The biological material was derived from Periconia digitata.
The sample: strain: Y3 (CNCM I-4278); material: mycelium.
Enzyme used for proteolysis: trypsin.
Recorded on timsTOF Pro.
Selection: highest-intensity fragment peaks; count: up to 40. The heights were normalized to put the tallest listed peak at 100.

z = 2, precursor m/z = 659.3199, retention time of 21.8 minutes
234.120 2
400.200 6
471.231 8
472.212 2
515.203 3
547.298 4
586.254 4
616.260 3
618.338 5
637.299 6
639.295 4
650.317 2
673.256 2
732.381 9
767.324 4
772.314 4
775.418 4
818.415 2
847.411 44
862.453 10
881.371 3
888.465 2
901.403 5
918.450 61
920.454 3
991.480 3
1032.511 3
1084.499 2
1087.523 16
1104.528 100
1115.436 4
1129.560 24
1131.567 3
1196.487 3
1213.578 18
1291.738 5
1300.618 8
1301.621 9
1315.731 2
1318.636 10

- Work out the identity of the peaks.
  y10 = 1104.53; y9 = 918.45; y8 = 847.41; y10-NH3 = 1087.52; y7 = 732.38; b4 = 471.23; b3 = 400.20; y9-NH3 = 901.40; y6 = 618.34; b5 = 586.25; y5 = 547.30; b10 = 1084.50; int(VWAD) = 472.21; p-H2O++ = 650.32

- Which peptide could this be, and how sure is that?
  NVWADNADVVSK, probability 99%

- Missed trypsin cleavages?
  None were missed.

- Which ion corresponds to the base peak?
  The signal at m/z 1104.528 is annotated y10: the last 10 residues (WADNADVVSK), charge 1+.